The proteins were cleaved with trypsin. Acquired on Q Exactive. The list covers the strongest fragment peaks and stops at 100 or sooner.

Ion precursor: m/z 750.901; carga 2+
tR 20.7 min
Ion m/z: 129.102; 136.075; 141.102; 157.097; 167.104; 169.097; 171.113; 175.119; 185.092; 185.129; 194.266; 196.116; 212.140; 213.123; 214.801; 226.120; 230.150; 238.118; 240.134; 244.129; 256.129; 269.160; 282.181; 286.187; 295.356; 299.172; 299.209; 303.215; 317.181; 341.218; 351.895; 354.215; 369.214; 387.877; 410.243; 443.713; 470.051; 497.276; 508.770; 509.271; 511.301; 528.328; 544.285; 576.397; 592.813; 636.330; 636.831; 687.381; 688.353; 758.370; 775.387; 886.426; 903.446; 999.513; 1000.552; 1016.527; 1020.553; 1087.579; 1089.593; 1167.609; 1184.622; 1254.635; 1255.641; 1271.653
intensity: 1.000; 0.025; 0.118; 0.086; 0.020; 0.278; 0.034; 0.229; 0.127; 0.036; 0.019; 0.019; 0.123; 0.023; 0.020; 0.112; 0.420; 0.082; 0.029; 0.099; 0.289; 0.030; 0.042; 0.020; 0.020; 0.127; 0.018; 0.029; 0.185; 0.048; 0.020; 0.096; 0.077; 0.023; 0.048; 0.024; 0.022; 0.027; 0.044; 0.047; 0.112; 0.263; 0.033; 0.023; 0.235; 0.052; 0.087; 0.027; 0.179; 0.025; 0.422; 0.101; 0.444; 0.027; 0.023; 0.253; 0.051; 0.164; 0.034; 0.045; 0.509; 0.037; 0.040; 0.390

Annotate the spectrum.
y10 1184.622
y7 903.446
y6 775.387
b2 230.150
y11 1271.653
internal SPA 256.129
internal PA 169.097
y4 528.328
y8 1016.527
y10++ 592.813
y1 175.119
b3 317.181
y5 688.353
y9 1087.579
internal SP 185.092
b3-H2O 299.172
b2-H2O 212.140
internal PA-CO 141.102
internal PQ 226.120
y4-NH3 511.301
y7-NH3 886.426
internal PQK 354.215
internal SP-CO 157.097
internal SPA-H2O 238.118
internal SPAL 369.214
y11++ 636.330
y8++ 13C 509.271
y8++ 508.770
internal PAL 282.181
y11-NH3 13C 1255.641
y11-NH3 1254.635
internal AL 185.129
y9++ 544.285
y2 303.215
y8-NH3 999.513
y6-NH3 758.370
y7-NH3++ 443.713
b2-NH3 213.123
y2-NH3 286.187

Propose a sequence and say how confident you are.
TKSPALQSC(+57.02)PQKR
P(correct): 99%

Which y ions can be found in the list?
y1, y2, y4, y5, y6, y7, y8, y9, y10 and y11.